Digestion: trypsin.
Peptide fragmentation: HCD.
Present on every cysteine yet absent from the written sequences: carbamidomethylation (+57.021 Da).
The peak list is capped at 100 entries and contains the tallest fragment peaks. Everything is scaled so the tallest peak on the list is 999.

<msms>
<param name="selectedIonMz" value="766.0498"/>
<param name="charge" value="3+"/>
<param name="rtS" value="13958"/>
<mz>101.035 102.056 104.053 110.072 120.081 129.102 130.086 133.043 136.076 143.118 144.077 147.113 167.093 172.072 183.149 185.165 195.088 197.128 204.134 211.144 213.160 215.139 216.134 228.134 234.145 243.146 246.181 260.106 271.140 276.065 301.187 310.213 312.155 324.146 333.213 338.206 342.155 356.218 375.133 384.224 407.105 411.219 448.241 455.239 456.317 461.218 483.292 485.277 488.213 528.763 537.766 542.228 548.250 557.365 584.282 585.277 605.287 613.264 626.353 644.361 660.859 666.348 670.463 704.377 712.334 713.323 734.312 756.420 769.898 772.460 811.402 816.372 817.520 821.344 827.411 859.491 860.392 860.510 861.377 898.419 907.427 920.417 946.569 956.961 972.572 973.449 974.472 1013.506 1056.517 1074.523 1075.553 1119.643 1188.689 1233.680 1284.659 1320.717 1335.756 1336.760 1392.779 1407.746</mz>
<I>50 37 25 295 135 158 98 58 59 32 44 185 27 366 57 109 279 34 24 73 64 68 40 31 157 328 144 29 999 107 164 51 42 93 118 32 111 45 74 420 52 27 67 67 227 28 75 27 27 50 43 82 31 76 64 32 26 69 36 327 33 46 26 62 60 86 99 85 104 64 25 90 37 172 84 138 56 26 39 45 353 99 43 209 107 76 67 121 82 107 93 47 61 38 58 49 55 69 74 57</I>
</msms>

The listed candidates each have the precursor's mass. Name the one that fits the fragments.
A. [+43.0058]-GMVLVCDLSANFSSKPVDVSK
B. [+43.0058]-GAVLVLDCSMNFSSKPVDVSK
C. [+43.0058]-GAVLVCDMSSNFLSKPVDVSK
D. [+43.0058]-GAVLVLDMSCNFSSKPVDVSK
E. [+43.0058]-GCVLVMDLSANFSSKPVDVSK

The answer is [+43.0058]-GAVLVCDMSSNFLSKPVDVSK, option C. Count of matched b and y ions: 8 for A, 15 for B, 24 for C, 15 for D and 8 for E.

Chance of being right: 99%
Explained peaks: b_1 = 101.035; imm M = 104.053; imm F = 120.081; y_1-18 = 129.102; y_1-17 = 130.086; imm C(cam) = 133.043; a_2 = 144.077; y_1 = 147.113; b_2 = 172.072; internal VL-28 = 185.165; internal PV = 197.128; internal VL = 213.160; y_2-18 = 216.134; y_2 = 234.145; a_3 = 243.146; internal VC = 260.106; b_3 = 271.140; internal CD = 276.065; internal PVD = 312.155; y_3 = 333.213; internal VCD = 375.133; b_4 = 384.224; internal CDM = 407.105; y_4 = 448.241; b_5 = 483.292; y_6-18 = 626.353; y_6 = 644.361; y_12^2 = 660.859; y_13^2 = 704.377; y_14^2 = 769.898; y_7 = 772.460; y_15^2 = 827.411; y_8 = 859.491; y_16-18^2 = 898.419; y_16^2 = 907.427; y_17^2 = 956.961; y_9 = 972.572; y_18^2 = 1013.506; y_10 = 1119.643; y_11 = 1233.680; y_12 = 1320.717; y_13 = 1407.746